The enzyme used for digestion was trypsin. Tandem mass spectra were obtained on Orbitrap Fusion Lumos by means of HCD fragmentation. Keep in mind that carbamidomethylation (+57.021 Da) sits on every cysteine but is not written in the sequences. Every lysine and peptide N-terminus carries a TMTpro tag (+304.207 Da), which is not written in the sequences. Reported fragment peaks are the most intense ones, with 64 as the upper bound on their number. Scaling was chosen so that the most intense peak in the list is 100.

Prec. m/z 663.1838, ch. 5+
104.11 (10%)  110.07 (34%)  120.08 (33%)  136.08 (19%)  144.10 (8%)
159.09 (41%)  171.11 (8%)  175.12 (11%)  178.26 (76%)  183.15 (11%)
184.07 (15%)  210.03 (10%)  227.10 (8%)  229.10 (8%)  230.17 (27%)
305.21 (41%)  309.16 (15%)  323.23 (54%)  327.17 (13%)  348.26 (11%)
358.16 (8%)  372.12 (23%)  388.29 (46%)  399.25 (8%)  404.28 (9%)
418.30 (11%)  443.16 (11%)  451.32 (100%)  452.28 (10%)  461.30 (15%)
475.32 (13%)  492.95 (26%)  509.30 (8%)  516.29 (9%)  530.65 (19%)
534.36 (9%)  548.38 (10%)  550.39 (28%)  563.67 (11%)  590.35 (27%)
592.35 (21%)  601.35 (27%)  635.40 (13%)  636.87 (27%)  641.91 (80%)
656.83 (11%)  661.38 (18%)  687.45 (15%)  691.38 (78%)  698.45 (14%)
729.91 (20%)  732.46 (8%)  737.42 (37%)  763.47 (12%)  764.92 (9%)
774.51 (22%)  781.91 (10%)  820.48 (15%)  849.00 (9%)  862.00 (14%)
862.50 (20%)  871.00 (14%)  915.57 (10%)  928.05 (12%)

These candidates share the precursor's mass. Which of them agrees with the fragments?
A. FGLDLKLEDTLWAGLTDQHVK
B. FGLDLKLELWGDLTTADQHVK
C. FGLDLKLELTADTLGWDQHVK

Candidate A.

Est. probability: 99%
Explained peaks: {"110.07": "immonium H", "120.08": "immonium F", "159.09": "immonium W", "171.11": "internal GL", "305.21": "tag ion", "358.16": "internal LED", "451.32": "y1", "452.28": "b1", "509.30": "b2", "516.29": "y6^2", "550.39": "y2", "601.35": "y8^2", "636.87": "y9^2", "641.91": "b6^2", "687.45": "y3", "698.45": "b7^2", "729.91": "y10^2", "737.42": "b4", "774.51": "internal LDLK", "820.48": "b9^2", "862.00": "b10-H2O^2", "862.50": "b10-H2O^2 iso1", "871.00": "b10^2"}